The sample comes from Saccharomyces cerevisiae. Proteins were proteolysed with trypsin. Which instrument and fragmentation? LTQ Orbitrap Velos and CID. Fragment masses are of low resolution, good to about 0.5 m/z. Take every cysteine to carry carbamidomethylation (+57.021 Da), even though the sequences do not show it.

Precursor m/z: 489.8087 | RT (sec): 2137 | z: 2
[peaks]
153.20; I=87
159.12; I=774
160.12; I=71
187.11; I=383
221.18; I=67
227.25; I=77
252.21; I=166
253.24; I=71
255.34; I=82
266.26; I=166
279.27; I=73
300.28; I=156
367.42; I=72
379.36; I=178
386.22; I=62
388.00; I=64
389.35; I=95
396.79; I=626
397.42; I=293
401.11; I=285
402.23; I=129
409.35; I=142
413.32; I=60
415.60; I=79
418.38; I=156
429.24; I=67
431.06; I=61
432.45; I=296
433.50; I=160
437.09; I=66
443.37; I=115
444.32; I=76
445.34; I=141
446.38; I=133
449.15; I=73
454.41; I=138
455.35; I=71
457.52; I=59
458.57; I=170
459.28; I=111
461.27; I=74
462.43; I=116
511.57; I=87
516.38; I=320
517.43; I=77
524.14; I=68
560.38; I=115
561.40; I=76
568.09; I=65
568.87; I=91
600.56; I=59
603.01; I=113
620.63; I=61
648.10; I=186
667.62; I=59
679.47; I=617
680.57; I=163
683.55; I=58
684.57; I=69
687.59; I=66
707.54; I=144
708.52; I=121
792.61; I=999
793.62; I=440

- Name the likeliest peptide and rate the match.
  SVLYHILK(+6), probability 99%

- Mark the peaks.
  153.20  y1
159.12  a2
187.11  b2
266.26  y2
300.28  b3
379.36  y3
396.79  y6++
445.34  b4-H2O
516.38  y4
517.43  y4 isotope
679.47  y5
680.57  y5 isotope
792.61  y6
793.62  y6 isotope